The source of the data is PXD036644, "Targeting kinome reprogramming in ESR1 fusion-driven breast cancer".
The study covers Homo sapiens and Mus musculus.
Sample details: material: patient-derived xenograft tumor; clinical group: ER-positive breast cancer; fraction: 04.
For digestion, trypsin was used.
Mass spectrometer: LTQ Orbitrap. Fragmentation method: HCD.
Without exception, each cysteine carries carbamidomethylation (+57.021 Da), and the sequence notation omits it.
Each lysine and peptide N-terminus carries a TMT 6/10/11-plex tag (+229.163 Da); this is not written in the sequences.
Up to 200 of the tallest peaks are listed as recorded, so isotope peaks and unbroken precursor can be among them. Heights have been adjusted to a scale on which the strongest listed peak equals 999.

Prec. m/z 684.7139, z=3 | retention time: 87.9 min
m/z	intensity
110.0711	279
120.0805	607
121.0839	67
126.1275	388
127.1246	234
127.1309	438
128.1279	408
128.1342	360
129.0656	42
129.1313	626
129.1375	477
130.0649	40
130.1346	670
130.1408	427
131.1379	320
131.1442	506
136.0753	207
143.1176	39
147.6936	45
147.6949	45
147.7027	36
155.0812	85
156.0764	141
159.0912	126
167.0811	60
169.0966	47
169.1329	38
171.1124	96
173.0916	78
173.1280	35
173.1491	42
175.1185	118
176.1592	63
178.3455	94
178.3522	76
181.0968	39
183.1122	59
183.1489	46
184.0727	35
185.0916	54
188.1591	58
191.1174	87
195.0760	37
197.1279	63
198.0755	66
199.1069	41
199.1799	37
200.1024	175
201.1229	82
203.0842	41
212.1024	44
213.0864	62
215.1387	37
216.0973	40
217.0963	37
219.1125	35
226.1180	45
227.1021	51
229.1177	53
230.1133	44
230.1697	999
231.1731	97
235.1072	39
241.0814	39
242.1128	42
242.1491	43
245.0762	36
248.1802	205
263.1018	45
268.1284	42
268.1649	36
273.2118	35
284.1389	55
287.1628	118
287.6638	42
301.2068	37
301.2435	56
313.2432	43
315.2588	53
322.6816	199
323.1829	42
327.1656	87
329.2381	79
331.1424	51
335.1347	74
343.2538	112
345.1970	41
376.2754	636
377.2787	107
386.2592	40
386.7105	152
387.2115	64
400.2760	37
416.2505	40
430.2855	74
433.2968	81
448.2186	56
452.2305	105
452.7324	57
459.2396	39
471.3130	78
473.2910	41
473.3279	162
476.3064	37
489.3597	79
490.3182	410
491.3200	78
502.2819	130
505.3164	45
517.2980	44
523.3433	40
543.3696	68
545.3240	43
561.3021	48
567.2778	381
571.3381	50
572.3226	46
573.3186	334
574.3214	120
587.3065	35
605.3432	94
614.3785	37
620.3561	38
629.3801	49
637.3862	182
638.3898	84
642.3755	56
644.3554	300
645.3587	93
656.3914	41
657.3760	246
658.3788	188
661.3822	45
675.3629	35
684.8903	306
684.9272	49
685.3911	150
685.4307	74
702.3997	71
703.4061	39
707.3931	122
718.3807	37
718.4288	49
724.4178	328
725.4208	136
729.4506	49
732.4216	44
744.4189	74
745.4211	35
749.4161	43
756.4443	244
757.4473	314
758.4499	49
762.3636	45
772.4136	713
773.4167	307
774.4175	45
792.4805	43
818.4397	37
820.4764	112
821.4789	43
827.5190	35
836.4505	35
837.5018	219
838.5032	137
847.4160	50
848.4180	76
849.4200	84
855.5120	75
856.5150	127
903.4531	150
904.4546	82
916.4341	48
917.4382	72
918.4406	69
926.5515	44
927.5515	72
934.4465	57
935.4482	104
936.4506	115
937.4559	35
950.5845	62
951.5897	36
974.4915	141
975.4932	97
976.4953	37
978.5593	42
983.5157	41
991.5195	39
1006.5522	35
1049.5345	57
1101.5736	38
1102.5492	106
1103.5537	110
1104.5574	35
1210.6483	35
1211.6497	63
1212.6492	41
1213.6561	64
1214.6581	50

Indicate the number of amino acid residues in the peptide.
Residues: 15.

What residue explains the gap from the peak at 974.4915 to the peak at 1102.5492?
Gap: 128.0577 | Match: glutamine (Q) | Residue mass: 128.0586

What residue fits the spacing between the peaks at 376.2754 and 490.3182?
It works out to 114.0428, which fits asparagine (N) (residue mass 114.0429).

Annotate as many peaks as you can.
120.08 imm F, 121.08 imm F M+1, 126.13 reporter ion, 127.12 reporter ion, 127.13 reporter ion, 128.13 reporter ion, 128.13 reporter ion, 129.13 reporter ion, 129.14 reporter ion, 130.13 reporter ion, 130.14 reporter ion, 131.14 reporter ion, 131.14 reporter ion, 230.17 cleaved tag, 231.17 cleaved tag M+1, 331.14 int AQM, 376.28 y1, 377.28 y1 M+1, 473.29 y2-NH3, 490.32 y2, 491.32 y2 M+1, 502.28 b3, 545.32 a4, 573.32 b4, 574.32 b4 M+1, 620.36 y3-NH3, 637.39 y3, 638.39 y3 M+1, 644.36 b5, 645.36 b5 M+1, 707.39 y4-NH3, 724.42 y4, 725.42 y4 M+1, 744.42 a6, 745.42 a6 M+1, 772.41 b6, 773.42 b6 M+1, 774.42 b6 M+2, 820.48 y5-NH3, 821.48 y5-NH3 M+1, 837.50 y5, 838.50 y5 M+1, 903.45 b7, 904.45 b7 M+1, 950.58 y6, 951.59 y6 M+1, 974.49 b8, 975.49 b8 M+1, 976.50 b8 M+2, 1102.55 b9, 1103.55 b9 M+1, 1104.56 b9 M+2

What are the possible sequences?
GNTAAQMAQILSFNK (confidence 0.99)

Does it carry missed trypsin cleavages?
No, none.

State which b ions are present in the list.
b3, b4, b5, b6, b7, b8 and b9.